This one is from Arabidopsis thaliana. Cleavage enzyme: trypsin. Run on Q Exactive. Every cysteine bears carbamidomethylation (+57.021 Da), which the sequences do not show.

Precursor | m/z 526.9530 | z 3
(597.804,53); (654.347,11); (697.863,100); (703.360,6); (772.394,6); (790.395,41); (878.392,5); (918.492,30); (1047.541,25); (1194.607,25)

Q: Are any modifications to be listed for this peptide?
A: No.

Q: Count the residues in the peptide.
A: 14 residues long.

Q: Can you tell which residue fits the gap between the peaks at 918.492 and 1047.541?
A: Measured gap 129.049 versus residue mass 129.043: a match to glutamate (E).

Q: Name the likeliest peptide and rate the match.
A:
  AISLFEKSEQEAVK (very strong)

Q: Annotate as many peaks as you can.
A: 697.863 is y12^2; 597.804 is y10^2; 790.395 is y7; 918.492 is y8; 1194.607 is y10; 1047.541 is y9; 654.347 is y11^2; 772.394 is y7-18; 703.360 is y6